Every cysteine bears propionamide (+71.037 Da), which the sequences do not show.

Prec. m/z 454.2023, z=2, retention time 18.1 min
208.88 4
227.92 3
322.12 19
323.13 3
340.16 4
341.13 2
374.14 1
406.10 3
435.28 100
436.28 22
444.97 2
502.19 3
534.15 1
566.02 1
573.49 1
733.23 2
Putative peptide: (pyro)-QYVQGCGV (high, 90%)
Molecular formula: C39H58N10O13S | Precursor error: -0.6 ppm | Matched intensity: 6% | Cleavages seen: 3 of 7 | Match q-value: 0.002 | Protein's organism: Homo sapiens | Measured neutral mass: 906.390 Da | Order taken from the database: Q1-V3, G5-C6, G7-V8
Matched peaks:
208.88 4 ?
227.92 3 ?
322.12 19 ?
323.13 3 ?
340.16 4 ?
341.13 2 ?
374.14 1 b3
406.10 3 y4
435.28 100 ?
436.28 22 ?
444.97 2 ?
502.19 3 b4
534.15 1 y5
566.02 1 ?
573.49 1 ?
733.23 2 b6

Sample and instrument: The sample analysed here came from Homo sapiens. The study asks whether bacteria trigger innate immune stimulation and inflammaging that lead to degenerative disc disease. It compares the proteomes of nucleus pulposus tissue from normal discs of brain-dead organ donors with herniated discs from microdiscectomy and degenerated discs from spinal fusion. Proteolysis was carried out with trypsin. Data were collected with CID fragmentation on LTQ Orbitrap Velos. Expect fragment mass errors of up to 0.5 m/z.